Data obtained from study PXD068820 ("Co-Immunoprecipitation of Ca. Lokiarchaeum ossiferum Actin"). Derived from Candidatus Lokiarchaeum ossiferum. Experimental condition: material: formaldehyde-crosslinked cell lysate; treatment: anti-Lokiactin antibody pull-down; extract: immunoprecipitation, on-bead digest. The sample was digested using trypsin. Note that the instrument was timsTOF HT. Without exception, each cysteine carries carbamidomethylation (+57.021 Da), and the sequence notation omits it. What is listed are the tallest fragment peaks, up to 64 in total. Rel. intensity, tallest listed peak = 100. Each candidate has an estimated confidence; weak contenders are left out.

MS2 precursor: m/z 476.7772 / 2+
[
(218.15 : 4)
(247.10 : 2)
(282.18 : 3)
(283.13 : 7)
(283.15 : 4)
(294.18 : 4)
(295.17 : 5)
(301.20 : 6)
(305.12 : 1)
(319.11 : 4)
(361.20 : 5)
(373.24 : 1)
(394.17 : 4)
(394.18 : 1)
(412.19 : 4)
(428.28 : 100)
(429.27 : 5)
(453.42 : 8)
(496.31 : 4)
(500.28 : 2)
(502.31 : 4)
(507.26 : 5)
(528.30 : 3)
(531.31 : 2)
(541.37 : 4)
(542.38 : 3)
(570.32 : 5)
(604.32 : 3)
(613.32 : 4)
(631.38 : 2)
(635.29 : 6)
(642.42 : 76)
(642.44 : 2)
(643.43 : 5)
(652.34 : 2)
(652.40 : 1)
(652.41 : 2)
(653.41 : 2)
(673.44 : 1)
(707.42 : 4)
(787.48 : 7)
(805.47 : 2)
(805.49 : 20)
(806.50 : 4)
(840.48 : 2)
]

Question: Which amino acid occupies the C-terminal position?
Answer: K (lysine).

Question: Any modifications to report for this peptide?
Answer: No, none to report.

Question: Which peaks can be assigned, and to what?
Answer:
- y2, 218.15
- y4, 428.28
- y5, 541.37
- y6, 642.42
- y7, 805.49
- b3, 412.19
- y7-H2O, 787.48
- b3-H2O, 394.18
- b4-H2O, 507.26
- b5-H2O, 604.32
- a2, 283.15
- internal PLA, 282.18

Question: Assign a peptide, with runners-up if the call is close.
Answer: FYTIPLAK (confident)